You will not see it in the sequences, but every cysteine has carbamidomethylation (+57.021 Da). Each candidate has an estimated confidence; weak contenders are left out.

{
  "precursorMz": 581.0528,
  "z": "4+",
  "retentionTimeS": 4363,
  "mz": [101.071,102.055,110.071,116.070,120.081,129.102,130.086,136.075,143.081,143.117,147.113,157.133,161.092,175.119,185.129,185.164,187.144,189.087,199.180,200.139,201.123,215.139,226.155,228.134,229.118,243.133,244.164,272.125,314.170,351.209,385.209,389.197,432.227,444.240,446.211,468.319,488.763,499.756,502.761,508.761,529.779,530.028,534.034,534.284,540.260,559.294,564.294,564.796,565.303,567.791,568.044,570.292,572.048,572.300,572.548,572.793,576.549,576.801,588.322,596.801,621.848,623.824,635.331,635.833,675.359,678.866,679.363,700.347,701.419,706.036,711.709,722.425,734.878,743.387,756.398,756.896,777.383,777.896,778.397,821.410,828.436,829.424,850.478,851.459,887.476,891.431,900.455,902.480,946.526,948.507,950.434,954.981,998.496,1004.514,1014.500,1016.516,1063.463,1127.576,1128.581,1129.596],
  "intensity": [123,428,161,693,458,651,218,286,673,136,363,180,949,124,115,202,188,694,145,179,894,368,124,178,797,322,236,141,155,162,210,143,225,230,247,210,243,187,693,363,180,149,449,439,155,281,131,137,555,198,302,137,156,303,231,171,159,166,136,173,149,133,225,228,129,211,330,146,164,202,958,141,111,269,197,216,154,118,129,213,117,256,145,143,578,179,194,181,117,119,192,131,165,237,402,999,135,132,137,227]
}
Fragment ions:
| m/z | ion |
|---|---|
| 147.113 | y1 +K |
| 432.227 | y4 +PGM |
| 588.322 | y5 +R |
| 701.419 | y6 +L |
| 351.209 | y6^2+ |
| 887.476 | y8 +GE |
| 444.240 | y8^2+ |
| 1016.516 | y9 +E |
| 508.761 | y9^2+ |
| 1129.596 | y10 +I |
| 565.303 | y10^2+ |
| 621.848 | y11^2+ +L |
| 678.866 | y12^2+ +N |
| 743.387 | y13^2+ +E |
| 828.436 | y15^2+ +GL |
| 679.363 | y18^3+ +KDH |
| 711.709 | y19^3+ +P |
| 534.034 | y19^4+ |
| 559.294 | y20^4+ +T |
| 189.087 | b2 +ST |
| 540.260 | b10^2+ |
| 596.801 | b11^2+ +L |
| 129.102 | y1-H2O |
| 130.086 | y1-NH3 |
| 998.496 | y9-H2O |
| 499.756 | y9-H2O^2+ |
| 734.878 | y13-NH3^2+ |
| 161.092 | a2 |
| 576.549 | prec-H2O^4+ |
| 576.801 | prec-NH3^4+ |
| 102.055 | immonium E |
| 110.071 | immonium H |
| 534.284 | y19^4+ isotope |
Candidate: STPKDHGLENLIEGELRPGMK (firm)
Modified residues: none
Elemental formula: C99H165N29O33S
Theoretical neutral mass: 2320.1845 Da
Explained intensity: 42%
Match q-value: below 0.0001
Observed mass: 2320.182 Da
Residues whose order the peaks leave open: K4-H6, G7-L8, G14-E15, P18-M20

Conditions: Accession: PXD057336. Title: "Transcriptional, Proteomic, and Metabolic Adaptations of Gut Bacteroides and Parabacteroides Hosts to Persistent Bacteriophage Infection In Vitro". Digestion enzyme: trypsin. The instrument was Orbitrap Exploris 480, and the fragmentation method was HCD.